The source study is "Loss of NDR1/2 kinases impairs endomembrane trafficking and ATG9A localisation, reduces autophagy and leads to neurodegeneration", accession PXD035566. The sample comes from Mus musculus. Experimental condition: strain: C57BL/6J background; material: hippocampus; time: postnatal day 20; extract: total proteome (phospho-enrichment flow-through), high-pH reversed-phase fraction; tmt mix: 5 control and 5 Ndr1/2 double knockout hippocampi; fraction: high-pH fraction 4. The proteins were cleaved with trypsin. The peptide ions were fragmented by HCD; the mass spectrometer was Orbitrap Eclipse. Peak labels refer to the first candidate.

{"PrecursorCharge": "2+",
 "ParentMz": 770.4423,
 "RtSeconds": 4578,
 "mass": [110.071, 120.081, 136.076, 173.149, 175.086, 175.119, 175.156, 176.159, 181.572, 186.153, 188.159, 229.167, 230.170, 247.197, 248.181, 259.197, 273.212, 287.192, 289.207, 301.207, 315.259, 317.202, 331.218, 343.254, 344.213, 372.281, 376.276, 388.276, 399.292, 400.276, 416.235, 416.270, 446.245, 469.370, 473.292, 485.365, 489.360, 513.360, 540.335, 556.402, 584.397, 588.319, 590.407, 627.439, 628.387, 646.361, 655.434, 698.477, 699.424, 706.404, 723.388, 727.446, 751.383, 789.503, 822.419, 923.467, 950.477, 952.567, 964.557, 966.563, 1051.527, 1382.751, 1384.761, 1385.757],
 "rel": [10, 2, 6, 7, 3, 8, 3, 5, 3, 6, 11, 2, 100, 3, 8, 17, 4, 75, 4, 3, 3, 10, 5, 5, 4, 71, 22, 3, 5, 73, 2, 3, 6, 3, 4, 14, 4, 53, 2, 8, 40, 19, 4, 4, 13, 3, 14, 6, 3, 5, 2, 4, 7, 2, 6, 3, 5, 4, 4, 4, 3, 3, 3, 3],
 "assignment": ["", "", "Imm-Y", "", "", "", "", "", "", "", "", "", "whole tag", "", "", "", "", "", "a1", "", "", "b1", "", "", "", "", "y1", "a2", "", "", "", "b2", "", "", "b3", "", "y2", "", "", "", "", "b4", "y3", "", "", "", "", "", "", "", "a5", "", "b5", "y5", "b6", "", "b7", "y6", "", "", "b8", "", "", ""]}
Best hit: (tmt)-SVGDYAQTLK(tmt) (prob. 0.90)
PTMs: a TMT 6/10/11-plex tag on the N-terminus and a TMT 6/10/11-plex tag on K10 | Formula: C63[13C]8H116N14[15N]2O21 | Cleavages seen: 9 of 9 | Taxon: Mus musculus | Precursor neutral mass: 1538.870 Da | Residues the ladder does not order: none